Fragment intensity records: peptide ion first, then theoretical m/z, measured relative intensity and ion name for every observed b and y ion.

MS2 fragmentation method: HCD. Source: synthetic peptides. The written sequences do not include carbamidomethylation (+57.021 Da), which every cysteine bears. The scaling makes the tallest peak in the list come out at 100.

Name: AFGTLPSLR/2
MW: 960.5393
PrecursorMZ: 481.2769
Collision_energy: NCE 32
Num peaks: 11
175.119 6 y1
219.113 20 b2
236.648 4 y4^2+
276.134 5 b3
375.235 2 y3
377.182 3 b4
472.288 75 y4
585.372 19 y5
686.420 14 y6
743.441 100 y7
890.509 2 y8

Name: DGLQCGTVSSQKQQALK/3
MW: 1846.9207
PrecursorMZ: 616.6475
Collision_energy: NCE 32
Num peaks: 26
147.113 21 y1
173.056 15 b2
260.197 15 y2
286.140 33 b3
331.234 11 y3
358.227 1 y6^2+
414.198 6 b4
459.293 8 y4
465.772 6 y8^2+
509.288 23 y9^2+
558.822 16 y10^2+
574.229 3 b5
587.351 12 y5
609.346 12 y11^2+
637.857 62 y12^2+
715.446 12 y6
717.872 100 y13^2+
781.901 32 y14^2+
831.367 2 b8
838.443 4 y15^2+
843.505 6 y7
930.537 12 y8
1017.569 31 y9
1116.637 8 y10
1217.685 2 y11
1274.706 4 y12

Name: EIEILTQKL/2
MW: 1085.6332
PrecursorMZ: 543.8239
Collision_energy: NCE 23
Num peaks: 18
132.102 8 y1
243.134 31 b2
260.197 18 y2
301.697 1 y5^2+
372.177 21 b3
388.255 14 y3
422.761 6 y7^2+
478.277 6 b8^2+
479.303 3 y8^2+
485.261 14 b4
489.303 82 y4
598.345 7 b5
602.387 100 y5
699.392 2 b6
715.471 42 y6
844.514 75 y7
955.546 4 b8
957.598 1 y8

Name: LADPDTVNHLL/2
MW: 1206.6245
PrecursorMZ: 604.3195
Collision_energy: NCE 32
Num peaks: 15
132.102 14 y1
185.128 59 b2
245.186 4 y2
300.155 43 b3
382.245 17 y3
454.745 50 y8^2+
496.288 25 y4
512.259 5 y9^2+
595.356 11 y5
696.404 25 y6
811.431 19 y7
908.484 100 y8
963.453 8 b9
1023.511 31 y9
1094.548 21 y10

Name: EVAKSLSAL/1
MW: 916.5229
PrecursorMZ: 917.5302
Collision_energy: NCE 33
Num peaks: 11
203.139 5 y2
229.118 49 b2
290.171 7 y3
300.155 28 b3
428.250 37 b4
515.282 100 b5
618.382 49 y6
628.366 38 b6
689.419 30 y7
715.398 24 b7
786.436 19 b8

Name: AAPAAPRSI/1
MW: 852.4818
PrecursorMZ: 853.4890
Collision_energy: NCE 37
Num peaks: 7
240.134 100 b3
311.171 48 b4
382.208 23 b5
472.288 27 y4
543.325 12 y5
635.362 12 b7
711.415 12 y7

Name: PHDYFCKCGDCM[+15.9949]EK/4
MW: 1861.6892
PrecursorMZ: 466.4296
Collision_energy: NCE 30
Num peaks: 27
147.113 20 y1
175.577 4 b3^2+
235.119 72 b2
257.108 3 b4^2+
276.155 12 y2
292.114 7 y4^2+
330.642 2 b5^2+
350.146 77 b3
401.814 2 y9^3+
423.191 18 y3
450.836 3 y10^3+
458.154 3 y7^2+
513.209 100 b4
522.201 27 y8^2+
554.721 2 b8^2+
583.221 34 y4
602.217 68 y9^2+
640.745 14 b10^2+
660.278 15 b5
675.751 13 y10^2+
698.248 4 y5
755.270 16 y6
757.283 2 y11^2+
820.308 5 b6
915.300 25 y7
948.403 1 b7
1043.396 2 y8

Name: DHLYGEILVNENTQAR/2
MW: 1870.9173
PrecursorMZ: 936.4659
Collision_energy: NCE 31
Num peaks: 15
175.119 4 y1
253.093 100 b2
366.177 87 b3
529.241 13 b4
589.305 6 y5
715.305 27 b6
828.389 14 b7
832.391 26 y7
931.459 28 y8
941.473 11 b8
1044.543 37 y9
1157.627 30 y10
1343.691 38 y12
1506.755 31 y13
1619.839 16 y14

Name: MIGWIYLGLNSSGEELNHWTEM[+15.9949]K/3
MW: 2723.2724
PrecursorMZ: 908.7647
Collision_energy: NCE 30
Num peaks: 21
147.113 7 y1
245.132 64 b2
294.148 38 y2
302.153 74 b3
488.233 43 b4
524.238 43 y4
710.318 26 y5
764.380 10 b6
782.341 9 y13^2+
839.362 28 y14^2+
847.377 24 y6
895.904 11 y15^2+
924.415 100 y16^2+
980.957 70 y17^2+
1062.489 80 y18^2+
1074.504 14 y8
1119.031 34 y19^2+
1203.546 9 y9
1240.581 21 y21^2+
1389.610 9 y11
1476.642 11 y12

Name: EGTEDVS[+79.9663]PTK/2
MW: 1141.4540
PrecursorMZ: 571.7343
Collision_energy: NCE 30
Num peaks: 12
147.113 32 y1
187.071 20 b2
248.160 12 y2
288.119 7 b3
345.213 63 y3
478.702 11 y8^2+
512.212 66 y4
611.280 35 y5
726.307 100 y6
855.350 38 y7
956.397 19 y8
1013.419 11 y9

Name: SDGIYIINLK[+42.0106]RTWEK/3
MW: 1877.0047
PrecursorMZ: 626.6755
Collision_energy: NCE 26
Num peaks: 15
147.113 1 y1
203.066 9 b2
260.088 13 b3
373.172 4 b4
558.812 4 y8^2+
615.354 14 y9^2+
671.896 18 y10^2+
719.383 1 y5
753.427 100 y11^2+
809.969 7 y12^2+
838.480 39 y13^2+
889.489 1 y6
895.994 6 y14^2+
1116.616 2 y8
1229.700 2 y9